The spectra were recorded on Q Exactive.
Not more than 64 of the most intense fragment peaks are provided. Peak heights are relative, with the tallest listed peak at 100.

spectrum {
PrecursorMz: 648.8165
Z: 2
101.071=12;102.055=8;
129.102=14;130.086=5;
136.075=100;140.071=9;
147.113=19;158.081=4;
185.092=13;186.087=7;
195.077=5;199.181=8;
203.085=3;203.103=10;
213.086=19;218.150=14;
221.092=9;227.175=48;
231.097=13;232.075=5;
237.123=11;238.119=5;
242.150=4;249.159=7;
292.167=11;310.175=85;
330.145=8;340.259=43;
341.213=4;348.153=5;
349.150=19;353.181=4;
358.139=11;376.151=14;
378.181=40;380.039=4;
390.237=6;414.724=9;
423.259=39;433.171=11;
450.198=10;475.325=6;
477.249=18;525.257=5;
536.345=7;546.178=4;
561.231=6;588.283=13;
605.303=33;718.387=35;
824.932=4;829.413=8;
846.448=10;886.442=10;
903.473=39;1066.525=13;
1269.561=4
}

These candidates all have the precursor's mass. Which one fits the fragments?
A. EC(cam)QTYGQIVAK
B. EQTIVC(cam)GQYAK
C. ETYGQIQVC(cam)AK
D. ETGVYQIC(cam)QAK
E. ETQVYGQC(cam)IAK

Answer: C
How many b and y ions match? 2 for A, 2 for B, 10 for C, 5 for D and 5 for E.

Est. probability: 0.99
Assigned peaks: 147.113 (y1 +K), 218.150 (y2 +A), 378.181 (y3 +C(cam)), 477.249 (y4 +V), 605.303 (y5 +Q), 718.387 (y6 +I), 846.448 (y7 +Q), 903.473 (y8 +G), 1066.525 (y9 +Y), 231.097 (b2 +ET), 129.102 (y1-H2O), 130.086 (y1-NH3), 588.283 (y5-NH3), 829.413 (y7-NH3), 886.442 (y8-NH3), 525.257 (y9-NH3^2), 213.086 (b2-H2O), 376.151 (b3-H2O), 433.171 (b4-H2O), 561.231 (b5-H2O), 102.055 (a1), 203.103 (a2), 186.087 (internal GQ), 221.092 (internal YG), 232.075 (internal C(cam)A), 242.150 (internal QI), 341.213 (internal IQV), 349.150 (internal YGQ), 450.198 (internal TYGQ), 101.071 (imm. Q), 136.075 (imm. Y)